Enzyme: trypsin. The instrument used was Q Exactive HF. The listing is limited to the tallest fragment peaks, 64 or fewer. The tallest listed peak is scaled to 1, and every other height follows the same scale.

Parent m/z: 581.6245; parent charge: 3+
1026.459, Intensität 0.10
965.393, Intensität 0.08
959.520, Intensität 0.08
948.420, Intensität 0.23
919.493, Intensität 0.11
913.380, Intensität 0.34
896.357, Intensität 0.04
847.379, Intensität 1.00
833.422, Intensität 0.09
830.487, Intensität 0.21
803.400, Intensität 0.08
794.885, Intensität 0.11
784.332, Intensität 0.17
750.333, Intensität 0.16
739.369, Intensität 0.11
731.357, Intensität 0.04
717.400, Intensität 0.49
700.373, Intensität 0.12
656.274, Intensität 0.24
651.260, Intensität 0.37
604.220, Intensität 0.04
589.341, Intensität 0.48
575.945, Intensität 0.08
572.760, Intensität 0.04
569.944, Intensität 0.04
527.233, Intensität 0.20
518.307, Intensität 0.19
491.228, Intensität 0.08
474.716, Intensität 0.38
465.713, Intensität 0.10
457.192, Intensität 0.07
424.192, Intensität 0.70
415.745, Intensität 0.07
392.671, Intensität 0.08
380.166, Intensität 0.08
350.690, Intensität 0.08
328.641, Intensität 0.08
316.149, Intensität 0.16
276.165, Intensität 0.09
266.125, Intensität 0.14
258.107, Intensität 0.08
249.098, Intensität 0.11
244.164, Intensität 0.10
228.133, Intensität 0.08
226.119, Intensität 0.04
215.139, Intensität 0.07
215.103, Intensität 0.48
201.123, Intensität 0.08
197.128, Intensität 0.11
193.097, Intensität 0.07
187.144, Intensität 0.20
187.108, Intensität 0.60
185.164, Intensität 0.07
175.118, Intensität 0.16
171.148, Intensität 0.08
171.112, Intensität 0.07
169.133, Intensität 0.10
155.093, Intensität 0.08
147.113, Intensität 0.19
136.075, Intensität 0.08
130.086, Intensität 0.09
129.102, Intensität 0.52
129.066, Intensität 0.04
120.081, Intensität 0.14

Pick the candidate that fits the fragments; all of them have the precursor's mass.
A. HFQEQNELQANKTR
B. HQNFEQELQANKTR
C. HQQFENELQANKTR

Option B, HQNFEQELQANKTR. Match counts for b and y ions: 14 for A, 20 for B and 16 for C.

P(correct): 0.99
Fragment ions:
175.12,y1
276.17,y2
518.31,y4
589.34,y5
717.40,y6
830.49,y7
415.75,y7^2+
959.52,y8
739.37,y12^2+
803.40,y13^2+
266.13,b2
380.17,b3
527.23,b4
656.27,b5
328.64,b5^2+
784.33,b6
392.67,b6^2+
913.38,b7
457.19,b7^2+
1026.46,b8
700.37,y6-17
350.69,y6-17^2+
794.89,y13-17^2+
249.10,b2-17
896.36,b7-17
575.95,precursor-17^3+
120.08,Imm-F
Probable second peptide in the scan: DVTPVC(+57.02)SC(+57.02)PK (2+), giving y1 147.11, b2 215.10, y2 244.16, b3 316.15, y4 491.23, y5 651.26, y7 847.38, y8 948.42